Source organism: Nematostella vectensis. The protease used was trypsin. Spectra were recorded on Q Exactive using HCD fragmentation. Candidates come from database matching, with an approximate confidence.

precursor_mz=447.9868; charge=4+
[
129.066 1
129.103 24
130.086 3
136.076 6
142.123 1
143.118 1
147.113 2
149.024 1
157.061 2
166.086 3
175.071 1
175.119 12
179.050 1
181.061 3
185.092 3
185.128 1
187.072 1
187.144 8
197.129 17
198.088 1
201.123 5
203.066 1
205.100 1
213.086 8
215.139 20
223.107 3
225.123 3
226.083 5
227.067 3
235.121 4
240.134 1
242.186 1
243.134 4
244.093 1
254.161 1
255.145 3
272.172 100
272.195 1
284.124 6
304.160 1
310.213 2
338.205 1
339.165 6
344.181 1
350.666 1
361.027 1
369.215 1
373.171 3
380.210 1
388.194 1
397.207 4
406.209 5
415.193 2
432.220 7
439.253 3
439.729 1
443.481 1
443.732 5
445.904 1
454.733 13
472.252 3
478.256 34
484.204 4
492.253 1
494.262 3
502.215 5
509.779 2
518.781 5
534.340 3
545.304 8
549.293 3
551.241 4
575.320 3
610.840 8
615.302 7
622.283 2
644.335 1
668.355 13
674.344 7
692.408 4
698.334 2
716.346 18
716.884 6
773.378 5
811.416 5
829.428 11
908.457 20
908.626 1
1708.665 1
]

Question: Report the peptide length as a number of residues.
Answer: Its length is 15 residues.

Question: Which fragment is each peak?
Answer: 175.119 y1 +R, 304.160 y2 +E, 432.220 y3 +Q, 545.304 y4 +I, 674.344 y5 +E, 811.416 y6 +H, 406.209 y6²⁺, 908.457 y7 +P, 454.733 y7²⁺, 518.781 y8²⁺ +K, 575.320 y9²⁺ +L, 610.840 y10²⁺ +A, 668.355 y11²⁺ +D, 445.904 y11³⁺, 716.884 y12²⁺ +P, 478.256 y12³⁺, 244.093 b2 +QD, 415.193 y3-NH3, 509.779 y8-H2O²⁺, 226.083 b2-H2O, 227.067 b2-NH3, 339.165 b3-H2O, 551.241 b5-H2O, 622.283 b6-H2O, 549.293 b10-H2O²⁺, 443.481 precursor-H2O⁴⁺, 443.732 precursor-NH3⁴⁺, 284.124 int(PDA), 397.207 int(LPDA), 492.253 int(KPHE)

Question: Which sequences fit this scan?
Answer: QDLPDALKPHEIQER
Confidence: 0.99
Also possible: none found

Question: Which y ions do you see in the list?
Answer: y1, y2, y3, y4, y5, y6, y7, y8, y9, y10, y11 and y12.

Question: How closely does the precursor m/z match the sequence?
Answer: The expected m/z is 447.9864, making the error +0.8 ppm.